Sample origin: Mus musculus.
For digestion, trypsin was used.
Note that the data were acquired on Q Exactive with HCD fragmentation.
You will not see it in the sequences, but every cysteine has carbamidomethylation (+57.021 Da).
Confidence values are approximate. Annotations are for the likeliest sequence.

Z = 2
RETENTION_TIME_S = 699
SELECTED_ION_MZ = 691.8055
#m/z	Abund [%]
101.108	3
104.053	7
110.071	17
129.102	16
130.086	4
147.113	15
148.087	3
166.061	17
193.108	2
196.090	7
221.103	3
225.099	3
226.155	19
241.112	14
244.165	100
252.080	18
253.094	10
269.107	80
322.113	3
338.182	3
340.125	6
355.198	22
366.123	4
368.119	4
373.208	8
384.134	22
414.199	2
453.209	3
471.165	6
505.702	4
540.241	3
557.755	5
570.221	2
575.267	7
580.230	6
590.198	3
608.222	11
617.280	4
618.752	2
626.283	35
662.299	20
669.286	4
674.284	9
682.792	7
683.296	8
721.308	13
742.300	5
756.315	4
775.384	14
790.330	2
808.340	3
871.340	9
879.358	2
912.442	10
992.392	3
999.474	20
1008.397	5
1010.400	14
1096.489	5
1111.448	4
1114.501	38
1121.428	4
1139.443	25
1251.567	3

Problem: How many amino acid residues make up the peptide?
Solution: Number of residues: 12.

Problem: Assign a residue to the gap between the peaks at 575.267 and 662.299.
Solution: Delta = 87.032; match: serine (S) (residue mass 87.032).

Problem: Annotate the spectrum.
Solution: 244.165 [y2], 269.107 [b2], 1114.501 [y10], 626.283 [y11²⁺], 1139.443 [b10], 355.198 [y3-H2O], 384.134 [b3], 999.474 [y9], 662.299 [y6], 226.155 [y2-H2O], 110.071 [imm. H], 129.102 [y1-H2O], 147.113 [y1], 775.384 [y7], 1010.400 [b9], 241.112 [a2], 721.308 [b6], 608.222 [b5], 912.442 [y8], 253.094 [int. HD], 373.208 [y3], 683.296 [precursor-NH3²⁺], 682.792 [precursor-H2O²⁺], 575.267 [y5], 104.053 [imm. M], 471.165 [b4], 340.125 [int. HDS], 580.230 [a5], 557.755 [y10²⁺], 1096.489 [y10-H2O], 617.280 [y11-H2O²⁺], 505.702 [b9²⁺], 1121.428 [b10-H2O], 130.086 [y1-NH3], 1111.448 [a10], 366.123 [b3-H2O], 1251.567 [y11], 453.209 [int. DSHL], 225.099 [int. SH], 808.340 [b7], 992.392 [b9-H2O], 322.113 [int. HDS-H2O], 101.108 [imm. K], 338.182 [int. SHL], 570.221 [b10²⁺], 790.330 [b7-H2O], 618.752 [b11²⁺]

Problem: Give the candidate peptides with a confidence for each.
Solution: MHDSHLSSDEPK
Estimated confidence: 99%
Also possible: none in contention

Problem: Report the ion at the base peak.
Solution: At m/z 244.165: y2, corresponding to the last 2 residues (PK), charge 1+.

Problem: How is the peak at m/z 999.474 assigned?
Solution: The signal at m/z 999.474 corresponds to y9, namely the last 9 residues (SHLSSDEPK), charge 1+.

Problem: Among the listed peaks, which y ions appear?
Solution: y1, y2, y3, y5, y6, y7, y8, y9, y10 and y11.

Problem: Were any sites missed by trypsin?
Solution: The peptide contains none.